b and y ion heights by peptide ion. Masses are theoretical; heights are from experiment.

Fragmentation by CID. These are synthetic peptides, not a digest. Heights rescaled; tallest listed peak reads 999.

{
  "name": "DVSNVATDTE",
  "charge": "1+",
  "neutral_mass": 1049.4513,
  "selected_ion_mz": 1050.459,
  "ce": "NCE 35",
  "peakList": [[935.432, 20, "y9"], [903.405, 999, "b9"], [836.363, 140, "y8"], [802.358, 270, "b8"], [749.331, 50, "y7"], [687.331, 210, "b7"], [635.288, 40, "y6"], [586.283, 300, "b6"], [536.220, 100, "y5"], [515.246, 260, "b5"], [465.183, 10, "y4"], [416.178, 30, "b4"], [364.135, 10, "y3"]]
}

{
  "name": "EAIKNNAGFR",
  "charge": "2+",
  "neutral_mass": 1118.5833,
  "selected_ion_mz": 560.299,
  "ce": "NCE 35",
  "peakList": [[945.479, 70, "b9"], [919.511, 60, "y8"], [806.427, 420, "y7"], [798.410, 30, "b8"], [741.389, 60, "b7"], [670.352, 50, "b6"], [564.289, 200, "y5"], [495.778, 150, "y9++"], [473.243, 30, "b9++"], [460.259, 999, "y8++"], [450.246, 350, "y4"], [442.266, 10, "b4"], [403.717, 509, "y7++"], [379.209, 450, "y3"], [371.198, 10, "b7++"], [339.670, 20, "y6++"], [322.187, 130, "y2"], [314.171, 40, "b3"], [201.087, 80, "b2"], [175.119, 120, "y1"]]
}

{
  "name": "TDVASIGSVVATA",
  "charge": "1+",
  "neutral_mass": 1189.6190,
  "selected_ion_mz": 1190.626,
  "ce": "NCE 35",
  "peakList": [[1101.579, 999, "b12"], [1000.531, 493, "b11"], [929.494, 480, "b10"], [875.483, 53, "y10"], [830.425, 320, "b9"], [804.446, 93, "y9"], [731.357, 53, "b8"], [717.414, 80, "y8"], [644.325, 40, "b7"], [604.330, 67, "y7"], [587.304, 27, "b6"]]
}

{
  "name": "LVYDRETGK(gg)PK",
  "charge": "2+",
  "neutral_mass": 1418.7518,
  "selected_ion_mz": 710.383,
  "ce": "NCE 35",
  "peakList": [[1207.607, 60, "y9"], [1176.601, 999, "b9"], [1044.543, 40, "y8"], [934.463, 60, "b8"], [929.516, 130, "y7"], [877.441, 70, "b7"], [776.394, 100, "b6"], [773.415, 40, "y6"], [653.841, 290, "y10++"], [647.351, 80, "b5"], [644.373, 150, "y5"], [637.330, 40, "b10++"], [604.307, 170, "y9++"], [588.804, 80, "b9++"], [543.325, 80, "y4"], [522.775, 50, "y8++"], [491.250, 20, "b4"], [486.303, 40, "y3"], [465.262, 310, "y7++"], [244.166, 320, "y2"], [213.160, 20, "b2"]]
}

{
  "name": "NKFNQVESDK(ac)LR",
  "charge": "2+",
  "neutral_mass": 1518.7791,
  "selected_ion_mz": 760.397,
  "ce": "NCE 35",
  "peakList": [[1345.675, 100, "b11"], [1277.648, 999, "y10"], [1232.591, 40, "b10"], [1130.580, 969, "y9"], [1062.485, 230, "b9"], [1016.537, 260, "y8"], [947.458, 40, "b8"], [888.479, 629, "y7"], [860.426, 170, "b7"], [789.410, 809, "y6"], [731.383, 260, "b6"], [703.375, 300, "y11++"], [673.341, 30, "b11++"], [660.367, 529, "y5"], [639.328, 30, "y10++"], [632.315, 110, "b5"], [616.799, 40, "b10++"], [573.336, 100, "y4"], [531.746, 10, "b9++"], [504.257, 50, "b4"], [458.309, 350, "y3"], [390.214, 250, "b3"], [288.203, 30, "y2"], [243.145, 100, "b2"]]
}

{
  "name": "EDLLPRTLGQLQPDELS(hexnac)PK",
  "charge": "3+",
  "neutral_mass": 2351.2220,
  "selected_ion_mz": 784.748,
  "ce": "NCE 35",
  "peakList": [[1364.753, 190, "b12"], [1236.695, 30, "b11"], [1229.626, 20, "y9"], [1123.611, 70, "b10"], [1116.542, 90, "y8"], [1103.566, 10, "b18++"], [1055.039, 130, "b17++"], [1054.583, 50, "y17++"], [998.042, 50, "y16++"], [995.552, 30, "b9"], [988.483, 999, "y7"], [941.499, 699, "y15++"], [938.531, 70, "b8"], [909.983, 40, "b16++"], [892.973, 20, "y14++"], [891.431, 10, "y6"], [853.441, 40, "b15++"], [825.446, 10, "b7"], [814.923, 20, "y13++"], [776.404, 110, "y5"], [764.399, 60, "y12++"], [731.407, 60, "b13++"], [724.399, 20, "b6"], [707.857, 40, "y11++"], [682.880, 569, "b12++"], [679.346, 30, "y10++"], [647.361, 20, "y4"], [618.851, 220, "b11++"], [615.317, 30, "y9++"], [568.298, 20, "b5"], [562.309, 50, "b10++"], [558.775, 30, "y8++"], [534.277, 40, "y3"], [494.745, 230, "y7++"], [471.245, 70, "b4"], [469.769, 10, "b8++"], [358.161, 70, "b3"], [267.642, 10, "y3++"], [245.077, 20, "b2"], [244.166, 10, "y2"]]
}

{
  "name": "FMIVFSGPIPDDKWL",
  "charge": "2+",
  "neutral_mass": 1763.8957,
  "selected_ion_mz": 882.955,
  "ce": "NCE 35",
  "peakList": [[1486.794, 30, "y13"], [1447.729, 120, "b13"], [1373.710, 80, "y12"], [1319.634, 20, "b12"], [1274.642, 170, "y11"], [1204.607, 30, "b11"], [1127.573, 110, "y10"], [1040.541, 140, "y9"], [992.527, 619, "b9"], [983.520, 70, "y8"], [817.408, 340, "b14++"], [809.421, 20, "y14++"], [782.391, 50, "b7"], [773.383, 999, "y6"], [743.901, 100, "y13++"], [725.369, 50, "b6"], [687.359, 20, "y12++"], [638.337, 50, "b5"], [637.824, 10, "y11++"], [561.303, 40, "y4"], [491.269, 40, "b4"], [446.276, 30, "y3"], [392.200, 40, "b3"], [318.181, 30, "y2"], [279.116, 30, "b2"]]
}

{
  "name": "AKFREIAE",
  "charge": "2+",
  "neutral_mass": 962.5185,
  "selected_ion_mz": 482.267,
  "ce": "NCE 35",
  "peakList": [[816.473, 380, "b7"], [764.394, 999, "y6"], [745.436, 500, "b6"], [632.352, 100, "b5"], [617.325, 210, "y5"], [503.309, 50, "b4"], [461.224, 30, "y4"], [446.748, 300, "y7++"], [408.740, 849, "b7++"], [382.701, 30, "y6++"], [373.221, 290, "b6++"], [332.182, 30, "y3"], [316.679, 20, "b5++"], [219.098, 250, "y2"], [200.139, 130, "b2"], [148.060, 140, "y1"]]
}

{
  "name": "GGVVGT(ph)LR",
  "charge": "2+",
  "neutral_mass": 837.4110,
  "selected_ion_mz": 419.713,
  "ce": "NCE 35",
  "peakList": [[664.307, 30, "b7"], [625.307, 559, "y5"], [526.238, 999, "y4"], [469.217, 60, "y3"], [391.202, 150, "y7++"], [370.208, 280, "b5"], [362.691, 200, "y6++"], [313.187, 500, "b4"], [288.203, 50, "y2"], [263.623, 20, "y4++"], [214.119, 370, "b3"], [175.119, 60, "y1"]]
}

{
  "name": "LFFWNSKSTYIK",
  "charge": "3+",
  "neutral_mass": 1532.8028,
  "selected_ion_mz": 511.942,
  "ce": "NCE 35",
  "peakList": [[940.510, 40, "y8"], [826.467, 20, "y7"], [795.382, 30, "b6"], [710.867, 240, "y11++"], [694.356, 20, "b11++"], [637.814, 999, "b10++"], [611.340, 180, "y5"], [594.307, 60, "b4"], [563.798, 190, "y9++"], [556.282, 10, "b9++"], [524.308, 50, "y4"], [505.758, 20, "b8++"], [470.759, 180, "y8++"], [462.242, 60, "b7++"], [423.260, 40, "y3"], [413.737, 20, "y7++"], [408.228, 50, "b3"], [306.174, 30, "y5++"], [262.658, 10, "y4++"], [261.160, 170, "b2"], [260.197, 20, "y2"]]
}

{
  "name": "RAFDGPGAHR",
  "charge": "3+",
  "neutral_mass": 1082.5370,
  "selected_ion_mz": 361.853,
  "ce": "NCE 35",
  "peakList": [[701.337, 33, "b7"], [547.262, 318, "b5"], [537.289, 55, "y5"], [490.241, 483, "b4"], [464.225, 33, "y9++"], [455.220, 66, "b9++"], [440.236, 340, "y4"], [386.690, 22, "b8++"], [383.215, 99, "y3"], [375.214, 33, "b3"], [351.172, 55, "b7++"], [322.661, 44, "b6++"], [312.178, 121, "y2"], [297.659, 999, "y6++"], [274.135, 11, "b5++"], [269.148, 395, "y5++"], [245.624, 22, "b4++"], [228.146, 22, "b2"], [220.622, 11, "y4++"], [192.111, 11, "y3++"], [175.119, 77, "y1"], [156.593, 22, "y2++"]]
}

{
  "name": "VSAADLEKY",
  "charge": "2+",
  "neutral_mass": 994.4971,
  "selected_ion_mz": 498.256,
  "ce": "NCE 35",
  "peakList": [[896.436, 310, "y8"], [814.430, 549, "b8"], [809.404, 999, "y7"], [738.367, 330, "y6"], [686.336, 320, "b7"], [667.330, 360, "y5"], [557.293, 90, "b6"], [552.303, 160, "y4"], [448.722, 40, "y8++"], [444.209, 120, "b5"], [439.219, 130, "y3"], [407.719, 100, "b8++"], [405.206, 80, "y7++"], [329.182, 110, "b4"], [310.176, 220, "y2"], [258.145, 70, "b3"], [187.108, 250, "b2"], [182.081, 290, "y1"]]
}